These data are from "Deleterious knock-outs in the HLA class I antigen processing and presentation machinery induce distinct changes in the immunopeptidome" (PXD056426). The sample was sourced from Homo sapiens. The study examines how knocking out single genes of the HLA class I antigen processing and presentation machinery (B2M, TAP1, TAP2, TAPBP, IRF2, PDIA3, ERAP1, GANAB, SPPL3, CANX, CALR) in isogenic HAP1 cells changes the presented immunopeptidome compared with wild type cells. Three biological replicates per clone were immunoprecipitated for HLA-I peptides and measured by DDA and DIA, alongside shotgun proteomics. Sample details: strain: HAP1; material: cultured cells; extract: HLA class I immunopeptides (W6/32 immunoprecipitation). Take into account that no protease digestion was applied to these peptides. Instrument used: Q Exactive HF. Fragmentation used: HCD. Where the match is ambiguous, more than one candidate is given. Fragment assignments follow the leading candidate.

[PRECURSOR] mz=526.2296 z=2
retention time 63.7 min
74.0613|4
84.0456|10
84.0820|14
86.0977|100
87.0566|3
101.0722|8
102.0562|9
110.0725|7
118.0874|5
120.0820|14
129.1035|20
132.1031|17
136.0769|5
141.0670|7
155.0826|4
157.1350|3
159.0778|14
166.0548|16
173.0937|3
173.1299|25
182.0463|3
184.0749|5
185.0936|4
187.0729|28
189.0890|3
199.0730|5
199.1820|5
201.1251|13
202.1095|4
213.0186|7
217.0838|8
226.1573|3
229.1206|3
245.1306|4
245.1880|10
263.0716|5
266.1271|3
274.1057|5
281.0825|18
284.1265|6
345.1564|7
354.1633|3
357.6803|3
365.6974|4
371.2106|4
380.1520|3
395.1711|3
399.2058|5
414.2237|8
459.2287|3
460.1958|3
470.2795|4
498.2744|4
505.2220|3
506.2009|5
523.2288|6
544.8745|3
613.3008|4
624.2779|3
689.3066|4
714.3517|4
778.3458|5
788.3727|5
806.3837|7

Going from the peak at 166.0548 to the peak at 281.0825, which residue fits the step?
The gap amounts to 115.0277; the matching residue is aspartate (D) at residue mass 115.0269.

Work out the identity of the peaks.
b2 = 187.0729; y2 = 281.0825; y1 = 166.0548; a2 = 159.0778; F immonium = 120.0820; E-H2O immonium = 84.0456; E immonium = 102.0562; y2-CH4SO = 217.0838; y2-H2O = 263.0716; b3 = 274.1057; int(PGPF) = 399.2058; y7 = 778.3458; int(PGPFVD) = 613.3008; int(PGPFV) = 498.2744; y7-CH4SO = 714.3517; int(PFVD) = 459.2287; y3 = 380.1520; y5 = 624.2779

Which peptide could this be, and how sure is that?
GESPGPFVDM[Oxidation]
Estimated probability: 99%

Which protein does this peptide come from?
Protein NYNRIN (NYNRIN, Q9P2P1), residues 238 to 247.

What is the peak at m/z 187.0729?
The peak at m/z 187.0729 belongs to b2, i.e. the first 2 residues (GE), charge 1+.

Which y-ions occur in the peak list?
y1, y2, y3, y5 and y7.